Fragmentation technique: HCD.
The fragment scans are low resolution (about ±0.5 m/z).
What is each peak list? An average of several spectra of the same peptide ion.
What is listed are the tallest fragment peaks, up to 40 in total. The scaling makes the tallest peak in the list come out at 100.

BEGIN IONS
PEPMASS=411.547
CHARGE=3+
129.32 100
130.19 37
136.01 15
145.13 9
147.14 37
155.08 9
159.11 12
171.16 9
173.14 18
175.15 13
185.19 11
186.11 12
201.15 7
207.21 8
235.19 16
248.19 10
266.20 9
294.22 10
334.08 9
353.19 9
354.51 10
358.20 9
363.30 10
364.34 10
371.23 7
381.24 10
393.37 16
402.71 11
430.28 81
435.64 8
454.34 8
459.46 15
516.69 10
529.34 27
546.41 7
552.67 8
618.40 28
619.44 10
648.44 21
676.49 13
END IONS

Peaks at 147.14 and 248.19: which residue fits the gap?
That is a gap of 101.05, so it matches threonine (T) (residue mass 101.05).

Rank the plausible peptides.
VTDGGGKPSWTK
Probability: 98%

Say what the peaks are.
y1 = 147.14 | y2 = 248.19 | y5 = 618.40 | y7^2 = 402.71 | y9^2 = 459.46 | y10^2 = 516.69 | b2 = 201.15 | b5 = 430.28 | y1-18 = 129.32 | a2 = 173.14 | imm(W) = 159.11 | y5+i = 619.44

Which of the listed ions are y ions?
y1, y2, y5, y7, y9 and y10.

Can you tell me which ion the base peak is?
The identity of the m/z 129.32 peak is y1-18: the last residue (K), charge 1+ after loss of water.